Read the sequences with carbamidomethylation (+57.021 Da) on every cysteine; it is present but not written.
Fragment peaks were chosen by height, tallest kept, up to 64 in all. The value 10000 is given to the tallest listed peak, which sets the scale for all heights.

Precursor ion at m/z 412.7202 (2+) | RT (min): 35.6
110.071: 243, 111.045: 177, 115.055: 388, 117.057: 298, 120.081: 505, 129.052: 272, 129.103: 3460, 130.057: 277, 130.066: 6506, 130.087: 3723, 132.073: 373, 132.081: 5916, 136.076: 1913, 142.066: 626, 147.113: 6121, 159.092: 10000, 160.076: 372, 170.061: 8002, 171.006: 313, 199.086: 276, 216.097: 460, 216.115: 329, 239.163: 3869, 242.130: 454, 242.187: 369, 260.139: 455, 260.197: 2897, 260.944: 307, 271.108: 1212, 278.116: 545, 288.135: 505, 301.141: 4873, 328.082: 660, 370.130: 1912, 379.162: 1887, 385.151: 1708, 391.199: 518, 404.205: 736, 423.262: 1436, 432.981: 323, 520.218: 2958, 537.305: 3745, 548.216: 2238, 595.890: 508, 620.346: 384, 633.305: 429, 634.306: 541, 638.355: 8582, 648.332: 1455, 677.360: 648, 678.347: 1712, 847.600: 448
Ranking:
1. WTNYIK (confidence 0.70)
2. WTNYLK (confidence 0.30)
Mass alone cannot separate the I and L versions.
Observed mass: 823.426 Da
Labelled peaks under the best match: 129.103 -> y1-18, 130.087 -> y1-17, 136.076 -> immonium Y, 147.113 -> y1, 159.092 -> immonium W, 216.097 -> internal-TN, 242.187 -> y2-18, 260.139 -> a2, 260.197 -> y2, 278.116 -> internal-NY, 288.135 -> b2, 379.162 -> internal-TNY, 385.151 -> b3-17, 391.199 -> internal-NYI, 404.205 -> prec-17^2+, 423.262 -> y3, 537.305 -> y4, 548.216 -> b4-17, 620.346 -> y5-18, 638.355 -> y5

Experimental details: Origin (species): Homo sapiens. The proteins had been digested by trypsin. MS2 fragmentation method: HCD.